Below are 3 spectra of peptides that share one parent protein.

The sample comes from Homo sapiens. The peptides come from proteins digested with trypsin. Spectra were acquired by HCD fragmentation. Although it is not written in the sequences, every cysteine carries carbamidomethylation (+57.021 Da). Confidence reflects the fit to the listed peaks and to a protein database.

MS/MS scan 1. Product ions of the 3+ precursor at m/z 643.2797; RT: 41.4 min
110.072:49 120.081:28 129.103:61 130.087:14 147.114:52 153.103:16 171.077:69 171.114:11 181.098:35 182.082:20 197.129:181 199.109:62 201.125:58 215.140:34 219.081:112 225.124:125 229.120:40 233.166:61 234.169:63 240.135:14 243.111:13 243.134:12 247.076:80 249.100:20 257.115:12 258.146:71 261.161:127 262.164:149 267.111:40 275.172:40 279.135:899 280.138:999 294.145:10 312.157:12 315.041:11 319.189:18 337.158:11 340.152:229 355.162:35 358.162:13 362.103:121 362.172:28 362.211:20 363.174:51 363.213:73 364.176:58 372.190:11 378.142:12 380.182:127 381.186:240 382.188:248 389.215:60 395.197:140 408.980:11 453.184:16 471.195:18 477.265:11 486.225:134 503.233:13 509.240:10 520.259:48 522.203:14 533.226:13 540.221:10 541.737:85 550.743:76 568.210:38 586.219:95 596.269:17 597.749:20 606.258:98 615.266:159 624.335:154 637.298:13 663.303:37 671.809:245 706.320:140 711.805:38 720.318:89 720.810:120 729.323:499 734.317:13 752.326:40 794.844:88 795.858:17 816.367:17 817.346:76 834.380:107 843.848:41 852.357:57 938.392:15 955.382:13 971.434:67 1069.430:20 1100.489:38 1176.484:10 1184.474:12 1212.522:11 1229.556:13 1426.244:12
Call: (pyro)-QLDMDLEEHQGEMNQK [0.99]
Marked peaks:
Imm-H 110.072
y_1-18 129.103
y_1-17 130.087
y_1 147.114
a_2 197.129
int. LD-28 201.125
int. LE-28 215.140
int. DM-28 219.081
b_2 225.124
int. LD 229.120
int. NQ 243.111
int. LE 243.134
int. DM 247.076
int. EH-18 249.100
y_2-17 258.146
int. EH 267.111
y_2 275.172
a_3 312.157
b_3 340.152
int. DLE 358.162
int. DMD 362.103
y_3-17 372.190
y_3 389.215
b_4-18 453.184
b_4 471.195
y_8^2+ 486.225
y_4-17 503.233
int. LEEH 509.240
y_4 520.259
y_9-18^2+ 541.737
y_9^2+ 550.743
b_5-18 568.210
b_5 586.219
y_10-18^2+ 606.258
y_10^2+ 615.266
y_11^2+ 671.809
y_6 706.320
y_12-18^2+ 720.318
y_12-17^2+ 720.810
y_12^2+ 729.323
y_13^2+ 794.844
y_7-18 816.367
y_7-17 817.346
y_7 834.380
y_14-17^2+ 843.848
y_14^2+ 852.357
y_8 971.434
y_9 1100.489

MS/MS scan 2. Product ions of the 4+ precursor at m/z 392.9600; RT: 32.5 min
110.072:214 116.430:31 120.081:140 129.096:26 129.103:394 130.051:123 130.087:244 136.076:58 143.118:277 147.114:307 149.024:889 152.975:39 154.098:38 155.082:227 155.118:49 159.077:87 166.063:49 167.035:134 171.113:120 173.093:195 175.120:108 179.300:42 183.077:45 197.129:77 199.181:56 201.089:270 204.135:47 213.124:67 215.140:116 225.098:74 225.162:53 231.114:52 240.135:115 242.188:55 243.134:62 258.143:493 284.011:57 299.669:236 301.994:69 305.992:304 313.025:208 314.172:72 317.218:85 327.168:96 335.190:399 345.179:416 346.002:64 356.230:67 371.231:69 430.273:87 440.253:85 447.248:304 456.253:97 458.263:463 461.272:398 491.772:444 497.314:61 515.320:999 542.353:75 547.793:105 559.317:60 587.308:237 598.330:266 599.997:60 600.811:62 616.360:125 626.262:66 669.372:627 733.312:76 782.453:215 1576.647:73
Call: KESLEAEIAHSQVK [0.90]
Marked peaks:
Imm-H 110.072
y_1-18 129.103
y_1-17 130.087
y_1 147.114
b_3^2+ 173.093
int. EA-18 183.077
int. EA 201.089
int. LE-28 215.140
int. HS 225.098
b_2-18 240.135
int. LE 243.134
b_2 258.143
y_5^2+ 299.669
int. LEA 314.172
b_3-18 327.168
y_6^2+ 335.190
b_3 345.179
y_3-18 356.230
b_4-18 440.253
y_8-18^2+ 447.248
y_8^2+ 456.253
b_4 458.263
y_4 461.272
y_9^2+ 491.772
b_5 587.308
y_5 598.330
y_6 669.372
y_7 782.453

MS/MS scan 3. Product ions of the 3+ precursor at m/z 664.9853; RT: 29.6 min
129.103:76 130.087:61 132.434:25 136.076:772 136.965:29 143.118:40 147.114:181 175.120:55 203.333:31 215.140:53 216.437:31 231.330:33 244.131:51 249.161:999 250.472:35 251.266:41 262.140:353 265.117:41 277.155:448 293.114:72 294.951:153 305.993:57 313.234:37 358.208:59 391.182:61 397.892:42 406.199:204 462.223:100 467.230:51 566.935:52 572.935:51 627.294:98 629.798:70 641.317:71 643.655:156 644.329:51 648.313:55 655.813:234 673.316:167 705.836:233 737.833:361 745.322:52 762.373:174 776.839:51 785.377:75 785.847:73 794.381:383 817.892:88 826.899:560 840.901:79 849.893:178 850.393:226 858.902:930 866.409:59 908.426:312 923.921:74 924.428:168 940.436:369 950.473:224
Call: LYELESHRDQM(ox)IAEDK [0.99]
Marked peaks:
y_1-18 129.103
y_1-17 130.087
Imm-Y 136.076
y_1 147.114
y_2-18 244.131
a_2 249.161
y_2 262.140
int. YE-28 265.117
b_2 277.155
int. YE 293.114
y_3 391.182
b_3 406.199
y_4 462.223
int. LESH 467.230
y_14^3+ 572.935
b_10-18^2+ 627.294
y_10^2+ 629.798
y_11-64^2+ 641.317
precursor-64^3+ 643.655
b_5 648.313
y_11^2+ 673.316
y_12-64^2+ 705.836
y_12^2+ 737.833
y_13-18^2+ 785.377
y_13-17^2+ 785.847
y_13^2+ 794.381
y_14-64^2+ 826.899
y_14-18^2+ 849.893
y_7 850.393
y_14^2+ 858.902
b_14^2+ 866.409
y_15-64^2+ 908.426
b_15^2+ 923.921
y_15^2+ 940.436

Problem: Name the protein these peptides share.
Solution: Intraflagellar transport protein 74 homolog (IFT74, Q96LB3).

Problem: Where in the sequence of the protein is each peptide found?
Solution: KESLEAEIAHSQVK (258-271), LYELESHRDQMIAEDK (281-296), QLDMDLEEHQGEMNQK (342-357).

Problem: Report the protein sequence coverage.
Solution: Of 600 residues, they cover 46 (8%).